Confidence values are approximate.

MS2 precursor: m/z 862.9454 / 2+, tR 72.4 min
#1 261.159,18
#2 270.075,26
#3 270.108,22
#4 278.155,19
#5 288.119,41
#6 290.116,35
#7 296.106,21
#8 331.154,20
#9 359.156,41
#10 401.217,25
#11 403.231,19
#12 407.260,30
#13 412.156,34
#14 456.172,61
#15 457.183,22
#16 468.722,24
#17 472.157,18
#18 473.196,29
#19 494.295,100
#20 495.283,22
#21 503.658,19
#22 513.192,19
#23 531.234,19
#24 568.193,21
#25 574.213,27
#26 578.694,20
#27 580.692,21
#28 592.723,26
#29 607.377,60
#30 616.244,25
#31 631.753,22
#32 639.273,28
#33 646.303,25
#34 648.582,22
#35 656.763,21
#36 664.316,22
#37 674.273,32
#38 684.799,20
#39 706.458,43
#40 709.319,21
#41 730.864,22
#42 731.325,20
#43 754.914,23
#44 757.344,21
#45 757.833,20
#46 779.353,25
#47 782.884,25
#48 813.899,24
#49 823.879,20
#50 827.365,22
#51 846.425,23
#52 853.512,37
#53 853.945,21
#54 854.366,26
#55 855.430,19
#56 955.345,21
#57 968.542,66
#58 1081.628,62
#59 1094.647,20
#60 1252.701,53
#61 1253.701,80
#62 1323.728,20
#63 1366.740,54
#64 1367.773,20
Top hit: SEAANGNLDFVLSFLK
Certainty: 99%
Modifications: none; Theoretical neutral mass: 1723.8781 Da; Precursor mass error: -1.1 ppm; Matched intensity: 48%; Bond coverage: 11 of 15; Protein: Leucine-rich PPR motif-containing protein, mitochondrial (LRPPRC, P42704); Protein positions: 514-529; Taxon: Homo sapiens; Measured neutral mass: 1723.876 Da; Stretches of unproven order: S1-E2, G6-N7, F14-K16
Matched peaks: {"int. FL": 261.159, "b3-H2O": 270.108, "b3": 288.119, "b4": 359.156, "y3": 407.260, "b5-NH3": 456.172, "b5": 473.196, "y4": 494.295, "b6-NH3": 513.192, "y5": 607.377, "y6": 706.458, "y14++": 754.914, "b8": 757.344, "y7": 853.512, "prec-H2O++": 853.945, "b9-H2O": 854.366, "y8": 968.542, "y9": 1081.628, "y11": 1252.701, "y11 isotope": 1253.701, "y12": 1366.740}

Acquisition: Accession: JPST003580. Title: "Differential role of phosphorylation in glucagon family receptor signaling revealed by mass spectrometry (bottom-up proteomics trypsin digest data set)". Source organism: Homo sapiens. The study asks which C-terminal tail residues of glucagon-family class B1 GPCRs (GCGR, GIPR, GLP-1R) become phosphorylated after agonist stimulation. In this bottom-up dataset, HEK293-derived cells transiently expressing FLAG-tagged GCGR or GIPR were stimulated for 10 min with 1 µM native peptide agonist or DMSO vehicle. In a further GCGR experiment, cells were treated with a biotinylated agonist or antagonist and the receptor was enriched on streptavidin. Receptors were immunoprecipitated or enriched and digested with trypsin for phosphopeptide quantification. The sample: strain: FreeStyle 293-F; material: cells; treatment: biotinylated GCGR antagonist; dose: 1 µM; time: 10 min. Protease: trypsin.